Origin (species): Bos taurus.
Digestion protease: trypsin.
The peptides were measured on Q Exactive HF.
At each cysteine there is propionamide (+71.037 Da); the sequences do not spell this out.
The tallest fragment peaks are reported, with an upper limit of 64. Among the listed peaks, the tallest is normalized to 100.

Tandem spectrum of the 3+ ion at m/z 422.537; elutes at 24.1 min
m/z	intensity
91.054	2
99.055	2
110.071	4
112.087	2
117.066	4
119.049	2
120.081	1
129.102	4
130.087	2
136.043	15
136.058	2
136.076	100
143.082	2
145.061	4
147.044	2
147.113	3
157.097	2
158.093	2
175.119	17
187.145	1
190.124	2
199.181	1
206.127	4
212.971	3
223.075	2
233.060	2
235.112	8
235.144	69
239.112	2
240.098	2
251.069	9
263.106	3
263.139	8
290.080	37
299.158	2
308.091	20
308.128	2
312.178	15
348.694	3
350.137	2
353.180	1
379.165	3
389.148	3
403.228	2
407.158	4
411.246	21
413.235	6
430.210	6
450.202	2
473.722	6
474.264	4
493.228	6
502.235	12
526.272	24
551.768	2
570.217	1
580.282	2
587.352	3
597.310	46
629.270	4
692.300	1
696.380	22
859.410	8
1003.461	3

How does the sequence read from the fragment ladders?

The precursor at m/z 422.537, charge 3+, has a neutral mass of 1264.589 Da.

Reading the y ions from the C-terminus, with water plus a proton (19.018) as the start:
y1 175.119: +156.101 = R
y2 312.178: +137.059 = H
y3 411.246: +99.068 = V
y4 526.272: +115.026 = D
y5 597.310: +71.038 = A
y6 696.380: +99.070 = V
y7 859.410: +163.030 = M(+31.99)
y9 1003.461: +144.051 = a gap, perhaps G + S
Mass difference, last y ion to MH+: 262.14 = a gap, perhaps V + Y

The b ions, taken from the N-terminus, build up from a proton (1.007):
b2 263.139: +262.132 = a gap, perhaps V + Y
b? 570.217: +307.078 = an unresolved gap

These singly charged ions give only part of the sequence: (262.132 Da)(144.051 Da)M[+31.9898]VADVHR.

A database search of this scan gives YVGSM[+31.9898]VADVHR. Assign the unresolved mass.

262.132 Da is YV, whose residues add up to 262.132.
144.051 Da is GS, whose residues add up to 144.053.
The peptide's calculated mass is 1264.587 Da.

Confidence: 90%
Identified fragments:
136.076	Y immonium
235.144	a2
597.310	y5
290.080	internal GSM[+31.9898]-H2O
526.272	y4
696.380	y6
411.246	y3
308.091	internal GSM[+31.9898]
175.119	y1
312.178	y2
502.235	y9²⁺
251.069	internal SM[+31.9898]
263.139	b2
235.112	internal M[+31.9898]V-CO
859.410	y7
473.722	y8²⁺
493.228	y9-H2O²⁺
430.210	y7²⁺
129.102	internal VG-CO
206.127	y3²⁺
407.158	internal VGSM[+31.9898]
117.066	internal GS-CO
145.061	internal GS
110.071	H immonium
263.106	internal M[+31.9898]V
1003.461	y9
348.694	y6²⁺
551.768	y10²⁺
223.075	internal SM[+31.9898]-CO
112.087	R-NH3 immonium
299.158	y5²⁺
233.060	internal SM[+31.9898]-H2O
580.282	y5-NH3
350.137	internal SM[+31.9898]V
157.097	internal VG
158.093	y1-NH3
570.217	b5